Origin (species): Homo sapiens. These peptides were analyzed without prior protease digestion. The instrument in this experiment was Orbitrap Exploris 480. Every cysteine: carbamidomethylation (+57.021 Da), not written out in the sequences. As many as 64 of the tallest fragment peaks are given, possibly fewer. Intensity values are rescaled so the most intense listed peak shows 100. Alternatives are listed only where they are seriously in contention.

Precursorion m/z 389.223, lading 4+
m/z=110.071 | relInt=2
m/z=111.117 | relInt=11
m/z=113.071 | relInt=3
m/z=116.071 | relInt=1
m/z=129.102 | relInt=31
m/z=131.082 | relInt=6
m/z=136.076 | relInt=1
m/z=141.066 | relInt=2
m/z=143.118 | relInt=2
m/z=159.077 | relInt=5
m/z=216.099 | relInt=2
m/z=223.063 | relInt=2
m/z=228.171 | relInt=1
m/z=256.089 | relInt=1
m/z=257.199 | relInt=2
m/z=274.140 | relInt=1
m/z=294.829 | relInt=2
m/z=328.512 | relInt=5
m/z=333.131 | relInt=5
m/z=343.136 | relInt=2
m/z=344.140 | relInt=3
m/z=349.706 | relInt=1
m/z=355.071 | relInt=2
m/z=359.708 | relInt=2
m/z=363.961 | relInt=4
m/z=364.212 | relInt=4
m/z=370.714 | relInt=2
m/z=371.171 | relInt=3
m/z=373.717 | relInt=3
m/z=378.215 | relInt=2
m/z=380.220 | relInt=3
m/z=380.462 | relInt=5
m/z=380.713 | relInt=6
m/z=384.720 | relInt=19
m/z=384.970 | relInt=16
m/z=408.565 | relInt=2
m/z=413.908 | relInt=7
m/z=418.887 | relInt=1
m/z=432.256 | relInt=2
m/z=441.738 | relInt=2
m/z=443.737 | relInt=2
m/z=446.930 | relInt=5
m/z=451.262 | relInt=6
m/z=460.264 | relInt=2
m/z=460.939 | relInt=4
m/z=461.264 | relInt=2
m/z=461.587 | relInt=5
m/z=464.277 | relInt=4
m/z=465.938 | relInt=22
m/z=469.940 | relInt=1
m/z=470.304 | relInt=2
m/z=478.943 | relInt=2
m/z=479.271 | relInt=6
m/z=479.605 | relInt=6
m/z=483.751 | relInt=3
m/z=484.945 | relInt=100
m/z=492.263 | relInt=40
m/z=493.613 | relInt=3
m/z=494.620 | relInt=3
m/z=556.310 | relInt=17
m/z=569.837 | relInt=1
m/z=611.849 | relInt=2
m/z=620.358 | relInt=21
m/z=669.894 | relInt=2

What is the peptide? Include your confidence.
TGGVKKPHRYRPGT [near certain, 99%]

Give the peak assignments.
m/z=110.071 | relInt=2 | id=immonium H
m/z=111.117 | relInt=11 | id=?
m/z=113.071 | relInt=3 | id=?
m/z=116.071 | relInt=1 | id=?
m/z=129.102 | relInt=31 | id=?
m/z=131.082 | relInt=6 | id=a2
m/z=136.076 | relInt=1 | id=immonium Y
m/z=141.066 | relInt=2 | id=b2-H2O
m/z=143.118 | relInt=2 | id=?
m/z=159.077 | relInt=5 | id=b2
m/z=216.099 | relInt=2 | id=b3
m/z=223.063 | relInt=2 | id=?
m/z=228.171 | relInt=1 | id=int(VK)
m/z=256.089 | relInt=1 | id=?
m/z=257.199 | relInt=2 | id=int(KK)
m/z=274.140 | relInt=1 | id=y3
m/z=294.829 | relInt=2 | id=?
m/z=328.512 | relInt=5 | id=y8 3+
m/z=333.131 | relInt=5 | id=?
m/z=343.136 | relInt=2 | id=?
m/z=344.140 | relInt=3 | id=?
m/z=349.706 | relInt=1 | id=y12 4+
m/z=355.071 | relInt=2 | id=?
m/z=359.708 | relInt=2 | id=?
m/z=363.961 | relInt=4 | id=y13 4+
m/z=364.212 | relInt=4 | id=y13 4+ isotope
m/z=370.714 | relInt=2 | id=?
m/z=371.171 | relInt=3 | id=?
m/z=373.717 | relInt=3 | id=?
m/z=378.215 | relInt=2 | id=?
m/z=380.220 | relInt=3 | id=?
m/z=380.462 | relInt=5 | id=?
m/z=380.713 | relInt=6 | id=?
m/z=384.720 | relInt=19 | id=precursor-H2O 4+
m/z=384.970 | relInt=16 | id=precursor-NH3 4+
m/z=408.565 | relInt=2 | id=?
m/z=413.908 | relInt=7 | id=y10 3+
m/z=418.887 | relInt=1 | id=?
m/z=432.256 | relInt=2 | id=?
m/z=441.738 | relInt=2 | id=?
m/z=443.737 | relInt=2 | id=y7 2+
m/z=446.930 | relInt=5 | id=y11 3+
m/z=451.262 | relInt=6 | id=?
m/z=460.264 | relInt=2 | id=?
m/z=460.939 | relInt=4 | id=?
m/z=461.264 | relInt=2 | id=?
m/z=461.587 | relInt=5 | id=?
m/z=464.277 | relInt=4 | id=?
m/z=465.938 | relInt=22 | id=y12 3+
m/z=469.940 | relInt=1 | id=?
m/z=470.304 | relInt=2 | id=?
m/z=478.943 | relInt=2 | id=b13 3+
m/z=479.271 | relInt=6 | id=?
m/z=479.605 | relInt=6 | id=?
m/z=483.751 | relInt=3 | id=y8-NH3 2+
m/z=484.945 | relInt=100 | id=y13 3+
m/z=492.263 | relInt=40 | id=y8 2+
m/z=493.613 | relInt=3 | id=?
m/z=494.620 | relInt=3 | id=?
m/z=556.310 | relInt=17 | id=y9 2+
m/z=569.837 | relInt=1 | id=?
m/z=611.849 | relInt=2 | id=y10-NH3 2+
m/z=620.358 | relInt=21 | id=y10 2+
m/z=669.894 | relInt=2 | id=y11 2+